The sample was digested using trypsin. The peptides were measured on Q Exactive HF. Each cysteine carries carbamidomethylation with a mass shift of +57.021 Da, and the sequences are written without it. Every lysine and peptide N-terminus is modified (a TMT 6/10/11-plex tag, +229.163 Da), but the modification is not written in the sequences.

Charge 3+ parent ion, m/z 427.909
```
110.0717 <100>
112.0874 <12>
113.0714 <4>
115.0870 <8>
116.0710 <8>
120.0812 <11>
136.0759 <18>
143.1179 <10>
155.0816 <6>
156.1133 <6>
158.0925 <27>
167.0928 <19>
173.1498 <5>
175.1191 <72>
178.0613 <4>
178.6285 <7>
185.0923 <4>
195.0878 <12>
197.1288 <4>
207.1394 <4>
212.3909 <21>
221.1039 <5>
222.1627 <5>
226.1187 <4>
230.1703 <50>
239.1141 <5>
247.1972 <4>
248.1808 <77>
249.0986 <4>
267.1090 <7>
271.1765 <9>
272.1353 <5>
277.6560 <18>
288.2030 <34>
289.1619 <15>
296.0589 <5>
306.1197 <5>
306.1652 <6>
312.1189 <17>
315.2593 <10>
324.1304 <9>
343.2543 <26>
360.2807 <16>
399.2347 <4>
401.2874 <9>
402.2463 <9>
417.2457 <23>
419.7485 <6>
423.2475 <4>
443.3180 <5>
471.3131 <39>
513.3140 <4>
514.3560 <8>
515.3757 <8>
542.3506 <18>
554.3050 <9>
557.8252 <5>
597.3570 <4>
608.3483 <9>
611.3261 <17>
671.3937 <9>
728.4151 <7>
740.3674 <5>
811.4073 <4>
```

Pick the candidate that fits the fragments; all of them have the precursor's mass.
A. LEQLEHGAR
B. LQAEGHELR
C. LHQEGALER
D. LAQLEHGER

B, which is LQAEGHELR.

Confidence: 0.99
Labelled peaks: 110.07 is Imm-H, 175.12 is y1, 230.17 is intact tag, 471.31 is b2, 288.20 is y2, 158.09 is y1-NH3, 343.25 is b1, 417.25 is y3, 167.09 is internal-GH-CO, 542.35 is b3, 277.66 is y4^2+, 611.33 is y5, 195.09 is internal-GH, 112.09 is Imm-R-NH3, 315.26 is a1, 324.13 is internal-EGH, 271.18 is y2-NH3, 671.39 is b4, 554.31 is y4, 514.36 is a3, 267.11 is internal-HE, 728.42 is b5, 306.17 is y5^2+, 740.37 is y6, 443.32 is a2, 306.12 is internal-EGH-H2O, 239.11 is internal-HE-CO, 399.23 is y3-H2O, 249.10 is internal-HE-H2O, 811.41 is y7